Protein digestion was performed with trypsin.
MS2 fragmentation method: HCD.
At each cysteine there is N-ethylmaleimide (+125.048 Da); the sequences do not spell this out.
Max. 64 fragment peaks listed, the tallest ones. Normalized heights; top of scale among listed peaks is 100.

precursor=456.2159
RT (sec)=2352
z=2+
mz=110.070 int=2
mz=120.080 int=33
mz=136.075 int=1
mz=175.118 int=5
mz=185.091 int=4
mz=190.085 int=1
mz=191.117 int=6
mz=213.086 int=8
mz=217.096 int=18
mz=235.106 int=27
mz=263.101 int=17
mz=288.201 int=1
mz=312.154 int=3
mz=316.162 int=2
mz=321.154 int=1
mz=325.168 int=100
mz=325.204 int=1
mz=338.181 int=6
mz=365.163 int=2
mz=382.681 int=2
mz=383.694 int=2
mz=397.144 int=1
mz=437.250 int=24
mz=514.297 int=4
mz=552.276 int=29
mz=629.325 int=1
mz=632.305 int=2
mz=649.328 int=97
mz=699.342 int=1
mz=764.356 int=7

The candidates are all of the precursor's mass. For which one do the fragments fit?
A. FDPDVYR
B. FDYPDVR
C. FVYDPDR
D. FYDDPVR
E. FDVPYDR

Chosen: A (FDPDVYR).

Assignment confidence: 0.99
Assignments:
120.080 → imm F
136.075 → imm Y
175.118 → y(1)
185.091 → internal DP-28
213.086 → internal DP
235.106 → a(2)
263.101 → b(2)
312.154 → internal PDV
316.162 → y(5)-18(2+)
321.154 → y(2)-17
325.168 → y(5)(2+)
338.181 → y(2)
382.681 → y(6)(2+)
437.250 → y(3)
552.276 → y(4)
632.305 → y(5)-17
649.328 → y(5)
764.356 → y(6)